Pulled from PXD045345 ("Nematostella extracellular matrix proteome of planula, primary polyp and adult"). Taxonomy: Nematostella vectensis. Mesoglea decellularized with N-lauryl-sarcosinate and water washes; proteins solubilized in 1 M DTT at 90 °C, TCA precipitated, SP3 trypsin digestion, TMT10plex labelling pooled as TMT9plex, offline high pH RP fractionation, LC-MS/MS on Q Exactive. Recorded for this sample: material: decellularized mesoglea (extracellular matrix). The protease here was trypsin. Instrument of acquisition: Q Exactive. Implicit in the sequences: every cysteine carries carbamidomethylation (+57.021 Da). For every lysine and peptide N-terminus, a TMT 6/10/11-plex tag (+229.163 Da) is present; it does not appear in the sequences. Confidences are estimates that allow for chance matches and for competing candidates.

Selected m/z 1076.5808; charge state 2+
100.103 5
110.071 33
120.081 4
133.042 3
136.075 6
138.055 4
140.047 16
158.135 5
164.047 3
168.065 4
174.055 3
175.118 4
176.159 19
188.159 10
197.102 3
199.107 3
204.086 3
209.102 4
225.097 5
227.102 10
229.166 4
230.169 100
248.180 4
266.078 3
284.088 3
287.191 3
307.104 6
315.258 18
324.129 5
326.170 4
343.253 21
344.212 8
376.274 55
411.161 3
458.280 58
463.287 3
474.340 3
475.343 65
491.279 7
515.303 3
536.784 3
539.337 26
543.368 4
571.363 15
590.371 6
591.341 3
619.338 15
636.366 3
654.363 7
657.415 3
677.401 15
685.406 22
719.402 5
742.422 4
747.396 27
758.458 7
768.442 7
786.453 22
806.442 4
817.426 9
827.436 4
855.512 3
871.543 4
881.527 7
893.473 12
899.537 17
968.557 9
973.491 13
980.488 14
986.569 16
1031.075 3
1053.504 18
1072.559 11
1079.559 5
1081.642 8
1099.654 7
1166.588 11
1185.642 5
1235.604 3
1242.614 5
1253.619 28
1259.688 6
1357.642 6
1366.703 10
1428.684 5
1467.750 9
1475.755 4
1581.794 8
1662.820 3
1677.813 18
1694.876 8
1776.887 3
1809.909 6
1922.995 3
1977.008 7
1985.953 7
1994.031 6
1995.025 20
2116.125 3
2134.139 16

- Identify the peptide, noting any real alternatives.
  IDLNTLSLCSESDVK (0.99)

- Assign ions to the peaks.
  230.169 cleaved tag; 475.343 y2; 458.280 b2; 376.274 y1; 1253.619 y9; 685.406 b4; 786.453 b5; 343.253 b1; 1053.504 y7; 1677.813 b13; 315.258 a1; 899.537 b6; 986.569 b7; 677.401 y4; 571.363 b3; 893.473 y6; 1166.588 y8; 1366.703 y10; 968.557 b7-H2O; 1467.750 y11; 1581.794 y12; 1694.876 y13; 1081.642 b8-H2O; 881.527 b6-H2O; 1099.654 b8; 768.442 b5-H2O; 758.458 a5; 1809.909 y14; 590.371 y3; 1259.688 b9; 1475.755 b11; 806.442 y5; 871.543 a6; 543.368 a3; 657.415 a4; 1776.887 b14; 133.042 immonium C(cam); 1235.604 y9-H2O

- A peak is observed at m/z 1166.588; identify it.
  m/z: 1166.588 | Ion: y8 | Description: the last 8 residues (LCSESDVK), charge 1+

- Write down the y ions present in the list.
  y1, y2, y3, y4, y5, y6, y7, y8, y9, y10, y11, y12, y13 and y14.

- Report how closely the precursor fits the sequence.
  The computed m/z is 1076.5822; the error is therefore -1.3 ppm.

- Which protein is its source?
  Phospholipase DDHD2 (NEMVEDRAFT_v1g117655, A7SGQ9), residues 408 to 422.